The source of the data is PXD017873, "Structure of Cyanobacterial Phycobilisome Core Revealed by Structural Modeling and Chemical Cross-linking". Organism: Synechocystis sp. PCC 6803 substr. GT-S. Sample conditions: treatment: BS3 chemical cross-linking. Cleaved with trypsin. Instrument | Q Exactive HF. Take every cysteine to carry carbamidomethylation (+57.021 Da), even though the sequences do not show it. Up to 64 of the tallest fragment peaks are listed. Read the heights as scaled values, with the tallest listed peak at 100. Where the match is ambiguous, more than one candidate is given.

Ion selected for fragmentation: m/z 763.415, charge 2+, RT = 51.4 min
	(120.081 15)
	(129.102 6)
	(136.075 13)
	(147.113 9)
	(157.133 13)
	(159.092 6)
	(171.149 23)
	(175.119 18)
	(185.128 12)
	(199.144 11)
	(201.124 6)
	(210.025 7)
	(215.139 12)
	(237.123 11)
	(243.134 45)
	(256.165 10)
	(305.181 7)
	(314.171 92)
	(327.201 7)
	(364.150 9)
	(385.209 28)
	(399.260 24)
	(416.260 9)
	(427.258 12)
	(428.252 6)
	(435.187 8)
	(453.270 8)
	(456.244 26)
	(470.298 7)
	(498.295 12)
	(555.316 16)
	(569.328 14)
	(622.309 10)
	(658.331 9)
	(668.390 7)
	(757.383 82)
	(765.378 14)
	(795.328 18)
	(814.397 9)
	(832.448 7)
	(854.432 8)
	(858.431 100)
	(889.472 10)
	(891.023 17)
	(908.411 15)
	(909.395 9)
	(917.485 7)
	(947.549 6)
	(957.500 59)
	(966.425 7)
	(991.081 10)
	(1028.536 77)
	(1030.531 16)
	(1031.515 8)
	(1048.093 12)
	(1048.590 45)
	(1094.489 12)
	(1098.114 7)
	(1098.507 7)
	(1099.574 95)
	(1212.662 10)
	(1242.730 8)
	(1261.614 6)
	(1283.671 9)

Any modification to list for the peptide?
None to report.

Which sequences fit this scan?
LEAIAAVTPEDIQR, probability 0.99

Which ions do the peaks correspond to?
858.431: y7 | 1099.574: y10 | 314.171: b3 | 757.383: y6 | 1028.536: y9 | 957.500: y8 | 243.134: b2 | 385.209: EAIA internal | 399.260: a4 | 175.119: y1 | 569.328: b6 | 157.133: AI-CO internal | 427.258: b4 | 185.128: AI internal | 215.139: a2 | 498.295: b5 | 1212.662: y11 | 256.165: AIA internal | 416.260: y3 | 470.298: a5 | 327.201: AIAA internal | 201.124: VT internal

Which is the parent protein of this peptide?
Protease (pqqE, P74305), residues 488 to 501.

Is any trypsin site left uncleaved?
No.